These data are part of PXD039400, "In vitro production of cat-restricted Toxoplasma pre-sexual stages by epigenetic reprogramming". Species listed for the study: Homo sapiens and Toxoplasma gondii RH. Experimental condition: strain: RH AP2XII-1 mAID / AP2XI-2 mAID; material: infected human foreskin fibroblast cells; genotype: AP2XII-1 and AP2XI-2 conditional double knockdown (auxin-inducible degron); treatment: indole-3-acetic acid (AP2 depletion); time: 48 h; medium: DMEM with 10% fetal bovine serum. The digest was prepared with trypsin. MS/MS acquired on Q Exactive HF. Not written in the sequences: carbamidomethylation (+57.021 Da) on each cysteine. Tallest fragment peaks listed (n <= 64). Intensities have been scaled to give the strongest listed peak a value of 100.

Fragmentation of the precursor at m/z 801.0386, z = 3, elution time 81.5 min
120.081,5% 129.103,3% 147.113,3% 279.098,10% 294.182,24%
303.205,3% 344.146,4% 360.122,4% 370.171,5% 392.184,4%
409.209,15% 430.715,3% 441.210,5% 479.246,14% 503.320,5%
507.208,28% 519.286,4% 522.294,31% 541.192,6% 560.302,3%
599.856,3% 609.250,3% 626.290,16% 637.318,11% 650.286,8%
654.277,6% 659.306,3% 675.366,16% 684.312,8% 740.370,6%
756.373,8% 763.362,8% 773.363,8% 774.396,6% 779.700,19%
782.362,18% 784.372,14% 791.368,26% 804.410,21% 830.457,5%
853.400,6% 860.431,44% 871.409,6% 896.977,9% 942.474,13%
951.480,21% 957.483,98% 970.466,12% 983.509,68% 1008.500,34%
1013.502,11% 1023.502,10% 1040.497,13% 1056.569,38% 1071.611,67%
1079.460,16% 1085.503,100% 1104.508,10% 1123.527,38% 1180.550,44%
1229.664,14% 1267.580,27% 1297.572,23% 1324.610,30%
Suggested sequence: AGRPLCESVDPDM[Oxidation]PPLSCEVR, 0.90
PTMs: oxidation on M13 | Formula: C98H161N29O35S3 | Monoisotopic mass: 2400.0872 Da | Precursor error: +2.8 ppm | Bond coverage: 9 of 20 | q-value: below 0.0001 | Species: Toxoplasma gondii | Observed mass: 2400.094 Da
Marked peaks:
  360.122 PDM[Oxidation] internal
  430.715 y7(2+)
  479.246 y8(2+)
  637.318 b6-H2O
  650.286 y5
  756.373 a7
  763.362 y6
  779.700 p-CH4SO(3+)
  784.372 b7
  853.400 b8-H2O
  860.431 y7
  871.409 b8
  942.474 a9
  957.483 y8
  970.466 b9
  1085.503 b10
  1104.508 y9
  1297.572 b12